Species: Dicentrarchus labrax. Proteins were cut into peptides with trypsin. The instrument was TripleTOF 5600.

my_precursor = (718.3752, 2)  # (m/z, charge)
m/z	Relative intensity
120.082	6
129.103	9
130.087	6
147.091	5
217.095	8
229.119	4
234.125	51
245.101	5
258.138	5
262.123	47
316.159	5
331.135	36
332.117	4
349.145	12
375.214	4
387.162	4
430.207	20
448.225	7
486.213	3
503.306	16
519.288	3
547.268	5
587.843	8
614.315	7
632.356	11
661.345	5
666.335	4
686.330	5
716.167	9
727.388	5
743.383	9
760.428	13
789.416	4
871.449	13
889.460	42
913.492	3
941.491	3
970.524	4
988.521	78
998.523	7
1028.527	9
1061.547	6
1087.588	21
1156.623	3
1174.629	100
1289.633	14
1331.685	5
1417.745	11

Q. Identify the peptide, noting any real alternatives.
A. NFSVVEQEKIDK
Assignment confidence: confident, 99%

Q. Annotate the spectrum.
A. 632.36 is y5, 760.43 is y6, 889.46 is y7, 988.52 is y8, 1087.59 is y9, 661.35 is y11^2+, 262.12 is b2, 349.15 is b3, 448.23 is b4, 1061.55 is b9, 1174.63 is b10, 1289.63 is b11, 129.10 is y1-H2O, 130.09 is y1-NH3, 743.38 is y6-NH3, 871.45 is y7-H2O, 970.52 is y8-H2O, 1156.62 is y10-H2O, 331.14 is b3-H2O, 332.12 is b3-NH3, 430.21 is b4-H2O, 234.13 is a2, 229.12 is int(VE), 120.08 is immonium F

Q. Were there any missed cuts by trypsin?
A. The sequence shows 1: after K9.